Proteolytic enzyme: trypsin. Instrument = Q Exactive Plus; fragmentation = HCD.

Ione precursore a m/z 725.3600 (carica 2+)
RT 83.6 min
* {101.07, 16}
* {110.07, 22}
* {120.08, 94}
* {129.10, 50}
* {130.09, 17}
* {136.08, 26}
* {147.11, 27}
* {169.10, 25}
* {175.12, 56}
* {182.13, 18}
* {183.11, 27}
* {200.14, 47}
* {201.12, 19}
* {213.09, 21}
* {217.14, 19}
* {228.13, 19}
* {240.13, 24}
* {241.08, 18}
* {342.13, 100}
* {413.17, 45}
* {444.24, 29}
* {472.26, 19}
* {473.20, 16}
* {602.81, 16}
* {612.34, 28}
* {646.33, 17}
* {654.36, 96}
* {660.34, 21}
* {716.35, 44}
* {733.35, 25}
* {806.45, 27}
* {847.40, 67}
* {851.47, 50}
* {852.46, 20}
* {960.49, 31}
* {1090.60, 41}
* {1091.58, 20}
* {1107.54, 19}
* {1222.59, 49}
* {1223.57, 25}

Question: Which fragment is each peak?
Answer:
175.12,y1
646.33,y5
733.35,y6
847.40,y7
960.49,y8
1107.54,y9
1222.59,y10
228.13,b2
473.20,b4-NH3
101.07,a1
200.14,a2
716.35,precursor-H2O(2+)
120.08,F immonium

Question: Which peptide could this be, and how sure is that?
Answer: QVDFLNSQQQSR
ID confidence: confident, 99%
Close rivals: none

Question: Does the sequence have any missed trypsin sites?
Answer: No, none.

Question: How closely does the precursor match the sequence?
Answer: The error is +3.2 ppm relative to the theoretical m/z of 725.3577.

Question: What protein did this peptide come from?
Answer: Centrosomal protein of 290 kDa (Cep290, Q6A078), residues 1159 to 1170.

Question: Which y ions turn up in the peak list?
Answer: y1, y5, y6, y7, y8, y9 and y10.